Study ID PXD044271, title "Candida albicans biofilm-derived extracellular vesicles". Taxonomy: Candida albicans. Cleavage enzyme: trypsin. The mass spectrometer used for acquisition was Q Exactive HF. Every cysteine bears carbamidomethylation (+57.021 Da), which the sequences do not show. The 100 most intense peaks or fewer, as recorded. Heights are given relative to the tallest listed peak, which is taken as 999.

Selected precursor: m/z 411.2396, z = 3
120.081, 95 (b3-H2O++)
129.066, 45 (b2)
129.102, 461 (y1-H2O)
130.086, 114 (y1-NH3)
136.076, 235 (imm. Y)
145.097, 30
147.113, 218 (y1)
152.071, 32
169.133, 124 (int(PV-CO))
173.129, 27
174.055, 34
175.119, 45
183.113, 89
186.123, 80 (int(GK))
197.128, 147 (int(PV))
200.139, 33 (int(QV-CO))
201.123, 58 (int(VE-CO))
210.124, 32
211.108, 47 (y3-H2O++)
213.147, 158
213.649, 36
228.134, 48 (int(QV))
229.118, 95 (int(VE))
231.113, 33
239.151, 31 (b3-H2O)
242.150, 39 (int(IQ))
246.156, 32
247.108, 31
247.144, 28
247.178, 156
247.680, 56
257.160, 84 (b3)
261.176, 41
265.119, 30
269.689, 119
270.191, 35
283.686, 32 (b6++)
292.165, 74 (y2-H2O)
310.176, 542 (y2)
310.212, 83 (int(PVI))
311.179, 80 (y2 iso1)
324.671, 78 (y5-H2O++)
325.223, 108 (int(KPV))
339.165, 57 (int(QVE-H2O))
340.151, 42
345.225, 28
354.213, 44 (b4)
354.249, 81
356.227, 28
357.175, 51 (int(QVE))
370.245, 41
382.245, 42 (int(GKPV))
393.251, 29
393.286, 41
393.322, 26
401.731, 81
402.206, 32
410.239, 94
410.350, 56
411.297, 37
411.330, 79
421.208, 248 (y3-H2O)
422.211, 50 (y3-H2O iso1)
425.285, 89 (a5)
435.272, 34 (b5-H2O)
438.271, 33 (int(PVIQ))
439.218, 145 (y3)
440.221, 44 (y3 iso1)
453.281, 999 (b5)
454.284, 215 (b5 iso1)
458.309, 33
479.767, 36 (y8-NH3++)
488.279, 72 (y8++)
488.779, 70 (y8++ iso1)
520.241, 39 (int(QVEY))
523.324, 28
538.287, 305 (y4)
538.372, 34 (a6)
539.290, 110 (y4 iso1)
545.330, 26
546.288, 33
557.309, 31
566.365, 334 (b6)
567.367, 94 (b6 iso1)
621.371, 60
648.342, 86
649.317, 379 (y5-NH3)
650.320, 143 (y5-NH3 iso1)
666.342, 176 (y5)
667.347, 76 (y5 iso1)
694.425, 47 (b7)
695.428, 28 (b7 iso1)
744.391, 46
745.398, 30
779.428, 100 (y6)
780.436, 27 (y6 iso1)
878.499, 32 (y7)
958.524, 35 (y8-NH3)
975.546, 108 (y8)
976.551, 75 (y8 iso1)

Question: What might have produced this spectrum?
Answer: AGKPVIQVEYK
ID confidence: 0.99

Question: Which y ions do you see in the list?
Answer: y1, y2, y3, y4, y5, y6, y7 and y8.

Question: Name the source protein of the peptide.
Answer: Heat shock protein HSP70 (HSP70, P41797), residues 96 to 106.

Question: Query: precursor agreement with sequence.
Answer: The m/z should be 411.2397 in theory, so the error is -0.2 ppm.

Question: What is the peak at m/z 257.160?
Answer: The signal at m/z 257.160 is annotated b3: the first 3 residues (AGK), charge 1+.